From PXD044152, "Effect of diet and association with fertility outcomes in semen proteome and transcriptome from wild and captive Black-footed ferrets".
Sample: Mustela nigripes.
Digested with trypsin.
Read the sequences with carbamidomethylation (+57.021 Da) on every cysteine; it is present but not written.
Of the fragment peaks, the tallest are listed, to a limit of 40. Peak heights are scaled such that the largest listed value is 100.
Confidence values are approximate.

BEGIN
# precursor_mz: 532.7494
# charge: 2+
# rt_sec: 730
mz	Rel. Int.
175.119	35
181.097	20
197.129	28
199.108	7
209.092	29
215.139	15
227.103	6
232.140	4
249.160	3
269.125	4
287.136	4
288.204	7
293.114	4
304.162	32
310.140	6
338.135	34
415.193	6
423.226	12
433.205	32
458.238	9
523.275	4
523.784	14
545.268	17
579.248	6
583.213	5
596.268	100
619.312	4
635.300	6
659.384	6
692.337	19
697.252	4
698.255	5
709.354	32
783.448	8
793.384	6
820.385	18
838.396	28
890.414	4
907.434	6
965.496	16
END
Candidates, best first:
  EPEIYEER [99%]
Mods: none
Theoretical neutral mass: 1063.4822 Da
Matched intensity: 62%
Cleavages seen: 6 of 7
Protein: Lipase I (LIPI, M3YGZ2)
Precursor neutral mass: 1063.484 Da
What each peak is:
y1: 175.119
y2: 304.162
y3: 433.205
y4: 596.268
y5: 709.354
y6: 838.396
b2: 227.103
y2-NH3: 287.136
y3-H2O: 415.193
y4-NH3: 579.248
y6-H2O: 820.385
b2-H2O: 209.092
b3-H2O: 338.135
a2: 199.108
int YE: 293.114